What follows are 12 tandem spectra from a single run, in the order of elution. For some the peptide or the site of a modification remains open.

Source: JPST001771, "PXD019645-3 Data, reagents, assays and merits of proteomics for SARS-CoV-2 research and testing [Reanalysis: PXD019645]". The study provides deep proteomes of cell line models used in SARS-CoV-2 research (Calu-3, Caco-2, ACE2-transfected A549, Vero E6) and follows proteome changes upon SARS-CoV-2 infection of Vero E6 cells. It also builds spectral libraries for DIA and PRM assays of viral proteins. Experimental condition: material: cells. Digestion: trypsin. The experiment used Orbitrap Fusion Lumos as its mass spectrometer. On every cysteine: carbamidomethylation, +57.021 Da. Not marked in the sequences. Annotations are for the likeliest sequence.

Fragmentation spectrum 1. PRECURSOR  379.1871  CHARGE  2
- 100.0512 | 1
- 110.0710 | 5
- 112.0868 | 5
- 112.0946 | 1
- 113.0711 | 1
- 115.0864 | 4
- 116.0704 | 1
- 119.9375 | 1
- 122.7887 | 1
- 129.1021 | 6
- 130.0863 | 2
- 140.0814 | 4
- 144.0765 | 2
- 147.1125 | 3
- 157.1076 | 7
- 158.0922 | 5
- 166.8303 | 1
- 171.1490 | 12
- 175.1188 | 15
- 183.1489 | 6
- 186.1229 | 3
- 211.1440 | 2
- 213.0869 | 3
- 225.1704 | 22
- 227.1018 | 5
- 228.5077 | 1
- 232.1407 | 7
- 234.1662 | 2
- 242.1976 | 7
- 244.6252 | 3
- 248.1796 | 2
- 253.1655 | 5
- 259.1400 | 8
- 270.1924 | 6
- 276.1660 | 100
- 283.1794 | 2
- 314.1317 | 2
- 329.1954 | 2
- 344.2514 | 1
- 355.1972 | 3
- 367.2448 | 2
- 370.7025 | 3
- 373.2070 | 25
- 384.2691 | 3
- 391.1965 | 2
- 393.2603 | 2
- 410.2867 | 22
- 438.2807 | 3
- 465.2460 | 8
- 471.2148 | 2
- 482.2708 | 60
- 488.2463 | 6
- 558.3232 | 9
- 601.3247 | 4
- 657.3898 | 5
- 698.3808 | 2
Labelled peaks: -
Best hit: none found

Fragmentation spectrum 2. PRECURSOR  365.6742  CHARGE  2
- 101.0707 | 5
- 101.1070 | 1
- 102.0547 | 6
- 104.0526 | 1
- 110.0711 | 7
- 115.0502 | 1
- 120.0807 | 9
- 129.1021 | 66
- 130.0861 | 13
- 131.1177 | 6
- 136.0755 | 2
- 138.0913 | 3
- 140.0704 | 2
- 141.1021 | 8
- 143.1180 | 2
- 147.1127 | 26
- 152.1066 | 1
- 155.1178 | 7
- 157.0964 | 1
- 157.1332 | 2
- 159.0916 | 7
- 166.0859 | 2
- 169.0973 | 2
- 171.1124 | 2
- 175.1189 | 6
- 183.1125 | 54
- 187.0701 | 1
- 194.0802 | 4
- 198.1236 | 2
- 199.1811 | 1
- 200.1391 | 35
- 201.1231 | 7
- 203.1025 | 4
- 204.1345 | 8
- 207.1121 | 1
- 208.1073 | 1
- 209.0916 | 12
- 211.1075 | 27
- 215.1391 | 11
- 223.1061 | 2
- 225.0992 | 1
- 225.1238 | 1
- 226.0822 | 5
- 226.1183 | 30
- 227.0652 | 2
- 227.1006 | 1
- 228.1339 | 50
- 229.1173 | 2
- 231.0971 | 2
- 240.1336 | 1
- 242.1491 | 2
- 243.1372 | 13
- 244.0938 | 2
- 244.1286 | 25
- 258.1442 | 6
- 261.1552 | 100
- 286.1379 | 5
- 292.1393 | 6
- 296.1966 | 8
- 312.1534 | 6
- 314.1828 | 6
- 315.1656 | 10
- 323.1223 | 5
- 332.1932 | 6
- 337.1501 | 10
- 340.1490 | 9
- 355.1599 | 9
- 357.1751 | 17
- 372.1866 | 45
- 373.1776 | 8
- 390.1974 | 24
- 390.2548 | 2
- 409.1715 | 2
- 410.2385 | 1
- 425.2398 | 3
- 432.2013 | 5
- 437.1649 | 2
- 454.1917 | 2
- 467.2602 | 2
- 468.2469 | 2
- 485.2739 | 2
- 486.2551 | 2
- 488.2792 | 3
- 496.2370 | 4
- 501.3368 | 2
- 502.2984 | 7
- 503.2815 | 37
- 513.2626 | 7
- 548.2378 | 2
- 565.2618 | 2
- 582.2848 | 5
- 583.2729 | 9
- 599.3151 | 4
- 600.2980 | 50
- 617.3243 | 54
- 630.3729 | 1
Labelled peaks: -
Best hit: unassigned

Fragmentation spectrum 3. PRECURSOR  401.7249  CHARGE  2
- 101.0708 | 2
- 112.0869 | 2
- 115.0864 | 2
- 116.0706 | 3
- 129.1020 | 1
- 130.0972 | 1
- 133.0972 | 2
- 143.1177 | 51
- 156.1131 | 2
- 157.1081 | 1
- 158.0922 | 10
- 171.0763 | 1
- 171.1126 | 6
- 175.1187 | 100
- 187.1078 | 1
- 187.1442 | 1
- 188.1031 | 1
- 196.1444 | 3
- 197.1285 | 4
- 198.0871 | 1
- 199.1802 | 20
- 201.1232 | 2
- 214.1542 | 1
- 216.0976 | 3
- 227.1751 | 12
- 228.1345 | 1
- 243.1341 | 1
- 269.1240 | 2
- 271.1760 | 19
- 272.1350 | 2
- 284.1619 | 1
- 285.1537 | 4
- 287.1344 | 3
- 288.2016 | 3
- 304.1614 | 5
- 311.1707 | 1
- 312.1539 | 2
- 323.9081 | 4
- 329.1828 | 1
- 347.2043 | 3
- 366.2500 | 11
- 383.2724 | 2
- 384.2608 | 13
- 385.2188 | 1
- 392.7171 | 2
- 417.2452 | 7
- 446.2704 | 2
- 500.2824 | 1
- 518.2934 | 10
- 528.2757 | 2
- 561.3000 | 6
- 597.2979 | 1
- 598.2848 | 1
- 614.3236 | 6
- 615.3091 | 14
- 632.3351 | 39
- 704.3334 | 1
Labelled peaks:
175.1187  y1
304.1614  y2
417.2452  y3
518.2934  y4
632.3351  y5
171.1126  b2
285.1537  b3
157.1081  y1-H2O
158.0922  y1-NH3
287.1344  y2-NH3
500.2824  y4-H2O
614.3236  y5-H2O
615.3091  y5-NH3
143.1177  a2
392.7171  precursor-H2O^2
188.1031  internal NT-CO
198.0871  internal NT-H2O
216.0976  internal NT
228.1345  internal IN
243.1341  internal LE
311.1707  internal INT-H2O
329.1828  internal INT
112.0869  immonium R-NH3
Best hit: GINTLER
Match probability: 85%
Matched intensity: 67%; Backbone bonds with an ion: 5 of 6

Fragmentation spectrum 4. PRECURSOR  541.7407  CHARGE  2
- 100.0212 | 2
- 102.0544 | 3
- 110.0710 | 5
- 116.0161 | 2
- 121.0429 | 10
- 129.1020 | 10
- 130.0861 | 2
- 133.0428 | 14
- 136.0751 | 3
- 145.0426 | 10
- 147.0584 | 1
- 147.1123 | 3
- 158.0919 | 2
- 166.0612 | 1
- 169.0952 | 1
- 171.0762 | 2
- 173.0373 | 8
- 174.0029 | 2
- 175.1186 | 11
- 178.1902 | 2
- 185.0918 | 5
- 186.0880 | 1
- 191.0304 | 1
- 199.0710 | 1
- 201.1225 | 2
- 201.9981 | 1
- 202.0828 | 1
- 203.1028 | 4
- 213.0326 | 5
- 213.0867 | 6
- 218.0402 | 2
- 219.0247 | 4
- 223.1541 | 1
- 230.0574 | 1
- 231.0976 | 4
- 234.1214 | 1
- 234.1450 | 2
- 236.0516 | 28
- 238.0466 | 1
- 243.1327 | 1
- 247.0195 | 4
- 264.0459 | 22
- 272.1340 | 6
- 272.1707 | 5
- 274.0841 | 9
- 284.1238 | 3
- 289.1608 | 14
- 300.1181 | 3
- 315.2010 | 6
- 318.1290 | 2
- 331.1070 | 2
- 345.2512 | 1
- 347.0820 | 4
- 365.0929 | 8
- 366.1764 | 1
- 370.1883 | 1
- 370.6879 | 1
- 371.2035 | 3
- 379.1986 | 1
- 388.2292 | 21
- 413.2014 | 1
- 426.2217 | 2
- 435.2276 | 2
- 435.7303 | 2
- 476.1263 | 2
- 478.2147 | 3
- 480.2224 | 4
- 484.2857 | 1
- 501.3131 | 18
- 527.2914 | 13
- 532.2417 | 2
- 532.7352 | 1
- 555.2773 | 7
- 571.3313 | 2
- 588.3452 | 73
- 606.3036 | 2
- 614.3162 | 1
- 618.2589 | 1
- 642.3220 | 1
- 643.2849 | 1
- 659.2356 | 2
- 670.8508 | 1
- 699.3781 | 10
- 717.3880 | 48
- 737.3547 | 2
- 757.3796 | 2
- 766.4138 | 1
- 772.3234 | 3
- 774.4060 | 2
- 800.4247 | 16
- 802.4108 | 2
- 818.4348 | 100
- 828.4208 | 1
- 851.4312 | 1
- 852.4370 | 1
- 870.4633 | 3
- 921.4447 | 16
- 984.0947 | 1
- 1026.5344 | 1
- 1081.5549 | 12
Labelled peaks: -
Best hit: unassigned

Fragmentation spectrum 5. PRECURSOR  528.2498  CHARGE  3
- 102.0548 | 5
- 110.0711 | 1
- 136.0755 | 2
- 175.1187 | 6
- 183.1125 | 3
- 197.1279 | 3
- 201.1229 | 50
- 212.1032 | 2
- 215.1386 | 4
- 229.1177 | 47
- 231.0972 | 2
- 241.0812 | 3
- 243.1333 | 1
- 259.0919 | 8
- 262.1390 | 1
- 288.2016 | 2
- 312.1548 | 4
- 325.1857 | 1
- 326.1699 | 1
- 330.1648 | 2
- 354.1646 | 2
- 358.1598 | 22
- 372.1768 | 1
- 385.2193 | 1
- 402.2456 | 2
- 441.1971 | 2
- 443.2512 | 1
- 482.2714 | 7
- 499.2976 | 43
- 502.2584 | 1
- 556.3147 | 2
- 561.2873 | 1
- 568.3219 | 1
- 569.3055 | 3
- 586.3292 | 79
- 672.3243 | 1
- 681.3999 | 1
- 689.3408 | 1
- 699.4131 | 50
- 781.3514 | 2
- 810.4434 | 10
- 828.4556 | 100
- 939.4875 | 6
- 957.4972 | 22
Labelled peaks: -
Best hit: unidentified

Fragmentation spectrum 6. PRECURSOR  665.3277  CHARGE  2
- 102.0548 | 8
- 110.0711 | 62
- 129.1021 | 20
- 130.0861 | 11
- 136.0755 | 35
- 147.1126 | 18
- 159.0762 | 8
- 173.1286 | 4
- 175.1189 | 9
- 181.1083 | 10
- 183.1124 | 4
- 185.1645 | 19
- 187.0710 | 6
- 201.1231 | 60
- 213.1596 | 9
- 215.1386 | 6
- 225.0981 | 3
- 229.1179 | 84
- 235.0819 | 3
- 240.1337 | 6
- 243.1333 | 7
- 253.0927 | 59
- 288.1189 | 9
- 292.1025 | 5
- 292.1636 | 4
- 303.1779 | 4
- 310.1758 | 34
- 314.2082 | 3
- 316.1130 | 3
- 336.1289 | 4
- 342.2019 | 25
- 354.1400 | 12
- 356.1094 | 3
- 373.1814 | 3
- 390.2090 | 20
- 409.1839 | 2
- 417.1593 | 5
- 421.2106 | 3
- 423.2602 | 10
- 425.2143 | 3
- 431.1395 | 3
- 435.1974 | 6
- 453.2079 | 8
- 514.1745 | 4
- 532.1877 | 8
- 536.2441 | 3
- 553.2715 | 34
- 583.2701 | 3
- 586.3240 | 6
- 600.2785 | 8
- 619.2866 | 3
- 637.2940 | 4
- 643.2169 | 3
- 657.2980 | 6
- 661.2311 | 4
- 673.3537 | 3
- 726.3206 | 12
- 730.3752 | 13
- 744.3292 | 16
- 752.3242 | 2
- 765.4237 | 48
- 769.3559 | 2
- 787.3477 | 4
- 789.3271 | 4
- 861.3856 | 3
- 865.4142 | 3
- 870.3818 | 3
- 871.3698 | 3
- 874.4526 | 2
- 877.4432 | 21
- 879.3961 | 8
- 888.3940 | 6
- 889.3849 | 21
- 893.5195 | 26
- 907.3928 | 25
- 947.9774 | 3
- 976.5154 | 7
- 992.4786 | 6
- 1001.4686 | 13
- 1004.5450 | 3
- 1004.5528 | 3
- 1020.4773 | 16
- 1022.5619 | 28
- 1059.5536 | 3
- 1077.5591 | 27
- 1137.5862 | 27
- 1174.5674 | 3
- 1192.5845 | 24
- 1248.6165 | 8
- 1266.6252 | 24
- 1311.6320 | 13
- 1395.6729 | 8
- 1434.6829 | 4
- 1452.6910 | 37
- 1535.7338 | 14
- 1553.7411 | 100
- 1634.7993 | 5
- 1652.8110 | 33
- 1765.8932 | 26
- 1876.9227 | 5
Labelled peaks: -
Best hit: unassigned

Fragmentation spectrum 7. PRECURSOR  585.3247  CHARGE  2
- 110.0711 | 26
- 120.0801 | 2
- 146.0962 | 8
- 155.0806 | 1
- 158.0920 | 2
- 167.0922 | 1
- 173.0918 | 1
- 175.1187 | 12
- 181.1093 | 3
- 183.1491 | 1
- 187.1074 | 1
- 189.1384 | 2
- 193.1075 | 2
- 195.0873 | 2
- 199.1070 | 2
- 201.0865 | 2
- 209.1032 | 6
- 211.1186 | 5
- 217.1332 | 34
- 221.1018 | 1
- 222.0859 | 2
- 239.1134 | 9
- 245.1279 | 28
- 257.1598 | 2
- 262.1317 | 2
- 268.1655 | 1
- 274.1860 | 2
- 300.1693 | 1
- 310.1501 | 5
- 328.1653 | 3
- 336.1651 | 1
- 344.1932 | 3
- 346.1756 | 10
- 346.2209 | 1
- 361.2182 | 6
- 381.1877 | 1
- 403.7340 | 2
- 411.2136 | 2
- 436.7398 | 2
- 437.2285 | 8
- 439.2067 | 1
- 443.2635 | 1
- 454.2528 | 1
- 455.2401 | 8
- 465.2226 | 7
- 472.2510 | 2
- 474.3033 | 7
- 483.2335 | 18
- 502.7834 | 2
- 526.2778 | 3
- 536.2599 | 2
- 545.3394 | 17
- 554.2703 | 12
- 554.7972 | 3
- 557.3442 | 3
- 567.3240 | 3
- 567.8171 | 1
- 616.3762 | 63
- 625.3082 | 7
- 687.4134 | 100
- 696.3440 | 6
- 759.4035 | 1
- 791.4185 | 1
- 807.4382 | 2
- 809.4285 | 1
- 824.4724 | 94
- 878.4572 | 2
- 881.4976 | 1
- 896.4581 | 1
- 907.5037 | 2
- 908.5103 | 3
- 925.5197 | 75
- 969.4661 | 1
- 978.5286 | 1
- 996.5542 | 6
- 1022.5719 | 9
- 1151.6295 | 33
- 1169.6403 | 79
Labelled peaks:
175.1187  y1
274.1860  y2
474.3033  y4
545.3394  y5
925.5197  y9
245.1279  b2
625.3082  b6
696.3440  b7
896.4581  b9
158.0920  y1-NH3
257.1598  y2-NH3
907.5037  y9-H2O
908.5103  y9-NH3
454.2528  y9-H2O^2
878.4572  b9-H2O
217.1332  a2
1169.6403  precursor
381.1877  internal GVHS
110.0711  immonium H
Best hit: IMGVHSATVVR
Match probability: 35%

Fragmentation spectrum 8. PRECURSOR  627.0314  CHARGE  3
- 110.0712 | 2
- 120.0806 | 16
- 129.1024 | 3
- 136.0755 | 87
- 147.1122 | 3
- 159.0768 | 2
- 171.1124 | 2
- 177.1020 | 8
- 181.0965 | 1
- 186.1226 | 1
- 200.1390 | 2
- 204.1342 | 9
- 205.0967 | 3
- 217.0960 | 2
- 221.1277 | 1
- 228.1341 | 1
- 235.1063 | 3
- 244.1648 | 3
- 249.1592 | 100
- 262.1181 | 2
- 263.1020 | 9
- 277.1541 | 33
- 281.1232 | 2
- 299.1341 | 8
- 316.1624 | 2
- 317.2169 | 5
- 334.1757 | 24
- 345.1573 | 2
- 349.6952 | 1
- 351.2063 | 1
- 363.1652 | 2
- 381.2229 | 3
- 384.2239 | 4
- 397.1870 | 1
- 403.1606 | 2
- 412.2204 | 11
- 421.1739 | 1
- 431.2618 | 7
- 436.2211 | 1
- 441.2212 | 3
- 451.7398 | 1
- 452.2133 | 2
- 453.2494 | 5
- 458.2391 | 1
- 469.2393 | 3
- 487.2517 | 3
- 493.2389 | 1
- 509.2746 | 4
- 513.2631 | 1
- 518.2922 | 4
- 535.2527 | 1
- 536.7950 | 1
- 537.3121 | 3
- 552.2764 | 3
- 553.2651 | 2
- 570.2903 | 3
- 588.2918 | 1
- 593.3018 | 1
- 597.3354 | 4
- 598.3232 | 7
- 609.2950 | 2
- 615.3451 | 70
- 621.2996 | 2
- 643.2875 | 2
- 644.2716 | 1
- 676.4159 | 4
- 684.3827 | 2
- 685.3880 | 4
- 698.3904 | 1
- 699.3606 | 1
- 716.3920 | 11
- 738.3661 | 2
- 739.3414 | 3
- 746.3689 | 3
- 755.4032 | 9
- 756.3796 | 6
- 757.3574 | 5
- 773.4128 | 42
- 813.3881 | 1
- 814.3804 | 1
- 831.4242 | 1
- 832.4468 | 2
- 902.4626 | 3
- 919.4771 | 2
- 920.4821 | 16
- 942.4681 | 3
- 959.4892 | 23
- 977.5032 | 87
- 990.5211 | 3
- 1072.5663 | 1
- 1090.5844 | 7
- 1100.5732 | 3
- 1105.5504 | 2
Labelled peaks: -
Best hit: no reliable match

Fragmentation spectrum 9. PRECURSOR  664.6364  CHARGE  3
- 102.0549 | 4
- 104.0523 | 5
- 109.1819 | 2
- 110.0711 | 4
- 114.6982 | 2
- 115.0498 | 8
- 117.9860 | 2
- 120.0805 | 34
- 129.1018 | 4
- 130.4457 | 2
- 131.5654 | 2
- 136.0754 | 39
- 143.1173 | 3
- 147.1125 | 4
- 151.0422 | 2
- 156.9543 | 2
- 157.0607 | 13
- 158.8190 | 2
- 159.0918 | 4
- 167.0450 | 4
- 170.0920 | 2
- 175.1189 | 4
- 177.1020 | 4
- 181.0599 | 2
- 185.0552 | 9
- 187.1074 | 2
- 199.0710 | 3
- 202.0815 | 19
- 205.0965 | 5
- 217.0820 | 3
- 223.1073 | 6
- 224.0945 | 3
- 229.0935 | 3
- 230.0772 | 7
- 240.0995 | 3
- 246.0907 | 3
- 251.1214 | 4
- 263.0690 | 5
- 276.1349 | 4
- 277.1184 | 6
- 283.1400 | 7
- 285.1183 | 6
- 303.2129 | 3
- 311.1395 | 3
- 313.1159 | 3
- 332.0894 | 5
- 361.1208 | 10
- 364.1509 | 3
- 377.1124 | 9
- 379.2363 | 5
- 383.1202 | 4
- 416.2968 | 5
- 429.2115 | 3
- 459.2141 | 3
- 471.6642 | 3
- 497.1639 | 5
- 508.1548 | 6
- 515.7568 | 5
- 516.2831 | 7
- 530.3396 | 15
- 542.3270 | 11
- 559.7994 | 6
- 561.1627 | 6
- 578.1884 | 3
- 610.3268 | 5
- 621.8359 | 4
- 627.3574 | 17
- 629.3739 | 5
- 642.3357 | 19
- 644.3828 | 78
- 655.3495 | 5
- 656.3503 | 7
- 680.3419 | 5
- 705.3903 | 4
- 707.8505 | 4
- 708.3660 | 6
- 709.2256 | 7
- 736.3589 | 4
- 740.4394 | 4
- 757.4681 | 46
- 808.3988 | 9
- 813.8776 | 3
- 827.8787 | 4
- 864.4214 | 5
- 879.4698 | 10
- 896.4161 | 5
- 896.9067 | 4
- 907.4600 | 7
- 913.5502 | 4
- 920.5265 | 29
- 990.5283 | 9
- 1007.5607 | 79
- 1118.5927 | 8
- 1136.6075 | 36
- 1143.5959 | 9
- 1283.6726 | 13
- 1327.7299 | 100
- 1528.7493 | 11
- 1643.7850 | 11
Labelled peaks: -
Best hit: unassigned

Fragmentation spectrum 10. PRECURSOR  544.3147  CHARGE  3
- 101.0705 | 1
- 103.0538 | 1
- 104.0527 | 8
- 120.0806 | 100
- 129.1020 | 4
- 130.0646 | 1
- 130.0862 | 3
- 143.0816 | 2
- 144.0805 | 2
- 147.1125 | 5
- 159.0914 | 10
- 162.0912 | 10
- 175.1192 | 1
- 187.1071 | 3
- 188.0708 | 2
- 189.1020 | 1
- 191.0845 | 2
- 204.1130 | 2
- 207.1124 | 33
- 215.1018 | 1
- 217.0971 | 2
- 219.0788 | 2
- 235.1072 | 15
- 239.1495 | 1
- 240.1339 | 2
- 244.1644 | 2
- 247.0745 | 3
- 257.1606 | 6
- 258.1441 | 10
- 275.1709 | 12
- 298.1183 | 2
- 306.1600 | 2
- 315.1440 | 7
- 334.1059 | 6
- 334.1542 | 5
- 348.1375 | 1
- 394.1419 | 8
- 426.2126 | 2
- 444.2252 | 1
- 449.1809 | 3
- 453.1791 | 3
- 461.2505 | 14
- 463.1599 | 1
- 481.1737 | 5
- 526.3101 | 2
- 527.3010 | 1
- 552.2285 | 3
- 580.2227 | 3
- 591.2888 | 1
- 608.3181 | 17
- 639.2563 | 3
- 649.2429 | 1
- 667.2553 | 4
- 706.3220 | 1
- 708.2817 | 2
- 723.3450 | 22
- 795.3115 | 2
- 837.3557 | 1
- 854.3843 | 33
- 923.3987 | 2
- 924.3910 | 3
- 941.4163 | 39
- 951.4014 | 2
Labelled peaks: -
Best hit: no peptide assigned

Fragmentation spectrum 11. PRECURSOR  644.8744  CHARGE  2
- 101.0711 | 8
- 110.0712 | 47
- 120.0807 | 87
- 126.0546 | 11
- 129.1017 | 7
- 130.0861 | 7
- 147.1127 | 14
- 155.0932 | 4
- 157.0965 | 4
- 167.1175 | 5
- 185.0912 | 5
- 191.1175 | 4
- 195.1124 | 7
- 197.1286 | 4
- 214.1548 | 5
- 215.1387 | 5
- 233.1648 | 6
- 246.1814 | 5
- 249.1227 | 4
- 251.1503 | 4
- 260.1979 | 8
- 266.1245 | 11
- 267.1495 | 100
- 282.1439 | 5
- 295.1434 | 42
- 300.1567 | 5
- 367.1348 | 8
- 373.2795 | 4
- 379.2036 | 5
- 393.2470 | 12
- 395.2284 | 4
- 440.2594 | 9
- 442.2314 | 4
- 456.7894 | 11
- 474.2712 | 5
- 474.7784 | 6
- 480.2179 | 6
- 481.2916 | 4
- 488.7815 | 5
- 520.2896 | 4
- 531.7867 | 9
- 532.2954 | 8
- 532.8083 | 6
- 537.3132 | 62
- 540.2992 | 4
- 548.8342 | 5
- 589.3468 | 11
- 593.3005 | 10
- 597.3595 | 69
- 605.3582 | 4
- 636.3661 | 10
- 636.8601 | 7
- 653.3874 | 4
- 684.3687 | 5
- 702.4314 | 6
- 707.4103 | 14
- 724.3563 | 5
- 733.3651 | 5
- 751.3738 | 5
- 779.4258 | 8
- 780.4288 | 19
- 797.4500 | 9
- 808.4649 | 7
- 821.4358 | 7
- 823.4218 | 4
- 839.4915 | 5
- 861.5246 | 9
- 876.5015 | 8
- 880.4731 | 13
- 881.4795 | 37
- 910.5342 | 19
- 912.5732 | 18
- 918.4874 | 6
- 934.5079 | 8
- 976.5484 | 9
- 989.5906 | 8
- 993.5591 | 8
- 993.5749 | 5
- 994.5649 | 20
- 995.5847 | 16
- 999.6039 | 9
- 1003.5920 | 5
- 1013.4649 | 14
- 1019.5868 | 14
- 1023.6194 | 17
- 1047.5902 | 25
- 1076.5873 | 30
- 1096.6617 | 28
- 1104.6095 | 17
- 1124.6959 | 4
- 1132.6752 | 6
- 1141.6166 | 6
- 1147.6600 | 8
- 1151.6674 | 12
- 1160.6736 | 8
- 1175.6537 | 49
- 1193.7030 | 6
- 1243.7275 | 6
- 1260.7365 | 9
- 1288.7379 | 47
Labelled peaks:
147.1127  y1
246.1814  y2
821.4358  y8
934.5079  y9
1047.5902  y10
1104.6095  y11
1175.6537  y12
129.1017  y1-H2O
130.0861  y1-NH3
167.1175  b2-H2O
214.1548  a3
636.3661  precursor-NH3^2
1288.7379  precursor
Best hit: LAGLLSRSGGMVK
Match probability: 70%

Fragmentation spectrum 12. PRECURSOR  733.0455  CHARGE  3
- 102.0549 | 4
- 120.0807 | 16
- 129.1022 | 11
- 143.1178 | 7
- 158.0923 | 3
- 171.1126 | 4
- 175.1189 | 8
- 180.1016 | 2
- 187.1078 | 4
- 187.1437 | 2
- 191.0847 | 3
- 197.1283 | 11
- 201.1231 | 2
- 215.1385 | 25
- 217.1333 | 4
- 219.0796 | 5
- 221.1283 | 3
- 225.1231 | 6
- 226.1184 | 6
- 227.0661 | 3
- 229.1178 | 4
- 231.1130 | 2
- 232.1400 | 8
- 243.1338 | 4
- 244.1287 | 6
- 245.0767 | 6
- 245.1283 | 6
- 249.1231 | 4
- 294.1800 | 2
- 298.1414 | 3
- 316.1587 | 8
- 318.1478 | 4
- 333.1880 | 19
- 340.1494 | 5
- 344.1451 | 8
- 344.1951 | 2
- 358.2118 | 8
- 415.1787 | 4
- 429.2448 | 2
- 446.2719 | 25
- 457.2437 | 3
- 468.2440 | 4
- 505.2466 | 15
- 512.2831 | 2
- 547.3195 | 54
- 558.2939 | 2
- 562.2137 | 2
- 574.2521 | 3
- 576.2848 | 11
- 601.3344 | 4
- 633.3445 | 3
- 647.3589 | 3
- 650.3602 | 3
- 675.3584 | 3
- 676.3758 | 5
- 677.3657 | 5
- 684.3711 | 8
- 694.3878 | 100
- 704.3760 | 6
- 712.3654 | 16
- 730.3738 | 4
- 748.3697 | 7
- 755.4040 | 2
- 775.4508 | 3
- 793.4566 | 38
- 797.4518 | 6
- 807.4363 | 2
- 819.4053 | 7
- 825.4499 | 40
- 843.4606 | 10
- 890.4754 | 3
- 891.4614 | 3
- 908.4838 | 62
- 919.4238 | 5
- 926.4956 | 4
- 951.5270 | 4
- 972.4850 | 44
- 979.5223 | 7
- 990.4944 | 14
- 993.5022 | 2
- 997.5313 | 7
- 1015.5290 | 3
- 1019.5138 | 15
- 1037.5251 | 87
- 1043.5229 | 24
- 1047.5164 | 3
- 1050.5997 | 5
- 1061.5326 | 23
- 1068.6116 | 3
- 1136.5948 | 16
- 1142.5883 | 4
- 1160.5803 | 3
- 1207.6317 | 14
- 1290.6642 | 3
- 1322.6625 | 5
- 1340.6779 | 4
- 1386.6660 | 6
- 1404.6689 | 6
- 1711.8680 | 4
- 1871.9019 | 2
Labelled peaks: -
Best hit: no confident match